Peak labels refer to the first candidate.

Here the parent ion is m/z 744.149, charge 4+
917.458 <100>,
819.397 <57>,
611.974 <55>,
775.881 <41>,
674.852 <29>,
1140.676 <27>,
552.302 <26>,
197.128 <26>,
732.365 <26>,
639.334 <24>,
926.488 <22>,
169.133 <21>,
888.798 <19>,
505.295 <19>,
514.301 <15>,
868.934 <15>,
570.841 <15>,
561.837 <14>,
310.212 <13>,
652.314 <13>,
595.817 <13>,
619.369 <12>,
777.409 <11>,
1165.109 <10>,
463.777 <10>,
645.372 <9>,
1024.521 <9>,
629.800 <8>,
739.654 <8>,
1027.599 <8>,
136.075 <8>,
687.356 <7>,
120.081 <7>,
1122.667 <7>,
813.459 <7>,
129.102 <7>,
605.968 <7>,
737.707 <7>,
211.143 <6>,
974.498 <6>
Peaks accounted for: y10^2+ = 552.302 | y11^2+ +S = 595.817 | y12^2+ +S = 639.334 | y13^2+ +A = 674.852 | y14^2+ +D = 732.365 | y15^2+ +S = 775.881 | y16^2+ +S = 819.397 | y17^2+ +V = 868.934 | y18^2+ +P = 917.458 | y18^3+ = 611.974 | y20^2+ +TL = 1024.521 | y23^2+ +PAL = 1165.109 | y26^3+ +PTH = 888.798 | y27^3+ +L = 926.488 | b2 +PV = 197.128 | b3 +L = 310.212 | b6 +PTH = 645.372 | b8 +PA = 813.459 | b9^2+ +L = 463.777 | b10 +T = 1027.599 | b10^2+ = 514.301 | b11 +L = 1140.676 | b11^2+ = 570.841 | b12^2+ +P = 619.369 | b10-H2O^2+ = 505.295 | b11-H2O = 1122.667 | b11-H2O^2+ = 561.837 | a2 = 169.133 | parent-H2O^4+ = 739.654 | int. LP = 211.143
Proposed sequence: PVLPTHPALTLPVSSDASSPSPPAPRPER
Est. probability: 99%
Elemental formula: C132H213N37O41 | Matched intensity: 89% | Measured neutral mass: 2972.567 Da

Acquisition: Sample conditions: run type: standard. The fragmentation method was HCD. The sample consists of synthetic peptides.